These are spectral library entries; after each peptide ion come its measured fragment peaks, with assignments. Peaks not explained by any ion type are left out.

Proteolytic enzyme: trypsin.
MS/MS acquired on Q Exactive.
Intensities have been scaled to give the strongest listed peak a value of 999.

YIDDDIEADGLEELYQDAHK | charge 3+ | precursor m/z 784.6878
* 129.102 110 y1-18
* 136.076 999 immonium Y
* 201.123 127 int. ID-28
* 215.140 95 int. IE-28
* 229.118 83 int. ID
* 231.061 120 int. DD
* 243.133 160 int. IE
* 244.093 55 int. QD
* 249.160 769 a2
* 259.092 54 int. EE
* 266.161 84 y2-18
* 277.154 104 b2
* 284.172 108 y2
* 286.139 40 int. DGL
* 344.145 48 int. IDD
* 346.088 407 int. DDD
* 355.207 101 y3
* 358.161 41 int. DIE
* 381.177 37 y6^2+
* 459.170 104 int. IDDD
* 470.234 89 y4
* 580.281 45 y5-18
* 581.266 53 y5-17
* 598.294 88 y5
* 622.232 46 b5
* 761.356 200 y6
* 874.440 101 y7
* 1003.480 90 y8
* 1114.510 41 y9-18
* 1132.525 100 y9
* 1302.634 61 y11
* 1417.664 43 y12
* 1488.697 39 y13
Estimated confidence: 99%

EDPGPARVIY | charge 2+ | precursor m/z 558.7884
* 136.076 999 immonium Y
* 155.081 129 int. PG
* 182.080 162 y1
* 227.067 135 b2-18
* 295.165 97 y2
* 359.718 139 y6^2+
* 436.751 113 y8^2+
* 718.426 264 y6
* 775.450 473 y7
* 872.500 159 y8
Estimated confidence: 99%

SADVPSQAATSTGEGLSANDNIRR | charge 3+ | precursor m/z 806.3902
* 131.081 173 a2
* 157.097 47 int. PS-28
* 159.076 322 b2
* 173.092 33 int. AT
* 175.119 248 y1
* 185.092 50 int. PS
* 216.098 31 int. SQ
* 274.103 999 b3
* 295.139 84 int. PSQ-18
* 313.150 94 int. PSQ
* 345.177 137 a4
* 355.160 24 b4-18
* 373.172 44 b4
* 384.187 59 int. PSQA
* 455.225 34 int. PSQAA
* 541.323 39 y4-17
* 651.332 30 y12^2+
* 701.859 31 y13^2+
* 745.373 63 y14^2+
* 795.895 98 y15^2+
* 831.414 151 y16^2+
* 866.932 163 y17^2+
* 928.459 38 y8-17
* 930.962 68 y18^2+
* 965.967 26 y19-17^2+
* 974.478 141 y19^2+
* 1013.998 81 y20-18^2+
* 1014.496 126 y20-17^2+
* 1023.003 675 y20^2+
* 1072.536 27 y21^2+
* 1098.574 34 y10-17
* 1115.597 28 y10
* 1284.624 23 y12-17
Estimated confidence: 99%

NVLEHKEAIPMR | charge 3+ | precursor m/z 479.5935
* 158.092 66 y1-17
* 175.119 600 y1
* 183.149 388 int. IP-28
* 186.124 999 a2
* 202.110 84 y3^2+
* 211.144 220 int. IP
* 214.118 160 b2
* 215.139 327 int. LE-28
* 243.134 72 int. LE
* 249.098 179 int. EH-18
* 266.160 242 int. HK
* 267.109 149 int. EH
* 289.131 60 y2-17
* 306.159 62 y2
* 362.182 65 int. LEH-18
* 380.193 163 int. LEH
* 386.184 302 y3-17
* 403.212 877 y3
* 491.269 196 y8^2+
* 516.299 114 y4
* 587.335 475 y5
* 612.329 79 y10^2+
* 698.368 105 y6-18
* 716.375 717 y6
* 844.470 461 y7
* 981.532 68 y8
Estimated confidence: 99%